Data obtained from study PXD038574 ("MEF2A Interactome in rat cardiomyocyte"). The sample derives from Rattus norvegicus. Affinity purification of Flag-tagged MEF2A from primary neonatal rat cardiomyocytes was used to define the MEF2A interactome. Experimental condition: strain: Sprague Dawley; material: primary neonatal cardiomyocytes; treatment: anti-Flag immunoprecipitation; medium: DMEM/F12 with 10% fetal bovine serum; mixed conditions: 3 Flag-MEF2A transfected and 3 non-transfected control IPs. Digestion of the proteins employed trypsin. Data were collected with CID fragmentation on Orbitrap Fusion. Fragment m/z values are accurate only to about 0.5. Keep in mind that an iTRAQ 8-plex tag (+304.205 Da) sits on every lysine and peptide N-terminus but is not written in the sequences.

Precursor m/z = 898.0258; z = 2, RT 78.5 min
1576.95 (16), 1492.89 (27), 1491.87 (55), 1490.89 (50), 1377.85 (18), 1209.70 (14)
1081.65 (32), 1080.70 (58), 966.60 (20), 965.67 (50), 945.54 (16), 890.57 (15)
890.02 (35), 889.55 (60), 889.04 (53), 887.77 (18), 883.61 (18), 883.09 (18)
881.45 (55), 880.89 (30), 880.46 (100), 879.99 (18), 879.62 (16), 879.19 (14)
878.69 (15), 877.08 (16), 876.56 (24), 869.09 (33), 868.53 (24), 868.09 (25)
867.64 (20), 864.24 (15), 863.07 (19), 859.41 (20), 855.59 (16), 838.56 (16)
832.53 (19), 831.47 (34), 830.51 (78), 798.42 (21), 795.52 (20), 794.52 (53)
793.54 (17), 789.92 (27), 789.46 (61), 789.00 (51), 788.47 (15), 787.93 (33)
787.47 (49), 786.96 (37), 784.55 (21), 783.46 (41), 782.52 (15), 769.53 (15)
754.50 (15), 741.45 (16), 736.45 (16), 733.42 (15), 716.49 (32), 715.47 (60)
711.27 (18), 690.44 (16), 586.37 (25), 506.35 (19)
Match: LKDDEVAQLR (confidence 0.99)
Calculated monoisotopic mass: 1794.0461 Da
Error: -5.0 ppm
Intensity explained: 26%
Backbone bonds with an ion: 5 of 9
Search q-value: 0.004
Residues the ladder does not order: V6-R10
Explained peaks: 586.37 (y(5)), 715.47 (y(6)), 716.49 (y(6) isotope), 830.51 (y(7)), 831.47 (y(7) isotope), 889.04 (precursor-H2O++), 945.54 (y(8)), 965.67 (b(3)), 966.60 (b(3) isotope), 1080.70 (b(4)), 1081.65 (b(4) isotope), 1209.70 (b(5)), 1377.85 (y(9))